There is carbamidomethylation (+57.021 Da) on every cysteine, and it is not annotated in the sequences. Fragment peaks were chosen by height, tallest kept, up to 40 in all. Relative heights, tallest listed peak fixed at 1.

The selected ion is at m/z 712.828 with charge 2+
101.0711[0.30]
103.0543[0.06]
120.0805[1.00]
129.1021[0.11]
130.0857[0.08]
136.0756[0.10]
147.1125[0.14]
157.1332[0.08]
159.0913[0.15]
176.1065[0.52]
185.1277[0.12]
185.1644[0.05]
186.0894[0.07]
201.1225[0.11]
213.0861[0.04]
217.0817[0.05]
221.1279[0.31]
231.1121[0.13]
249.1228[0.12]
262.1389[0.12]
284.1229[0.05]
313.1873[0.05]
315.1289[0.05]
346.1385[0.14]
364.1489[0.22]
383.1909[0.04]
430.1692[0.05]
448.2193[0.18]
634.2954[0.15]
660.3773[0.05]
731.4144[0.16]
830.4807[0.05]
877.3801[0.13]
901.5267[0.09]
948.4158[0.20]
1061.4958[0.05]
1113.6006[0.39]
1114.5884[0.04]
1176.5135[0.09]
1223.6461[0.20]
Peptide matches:
#1 FTDLANEWWDK: 99%
Calculated monoisotopic mass: 1423.6408 Da | Bond coverage: 8 of 10 | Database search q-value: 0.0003
Fragment annotation:
120.08: imm. F
129.10: y1-H2O
130.09: y1-NH3
147.11: y1
157.13: int(LA-CO)
159.09: imm. W
185.13: int(LA)
217.08: int(TD)
221.13: a2
231.11: b2-H2O
249.12: b2
262.14: y2
315.13: int(ANE)
346.14: b3-H2O
364.15: b3
430.17: int(NEW)
448.22: y3
634.30: y4
877.38: y6
948.42: y7
1061.50: y8

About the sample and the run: Proteolytic enzyme: trypsin. Spectra from Q Exactive. Processing: isotope clusters collapsed and converted to charge 1; other peaks left as measured.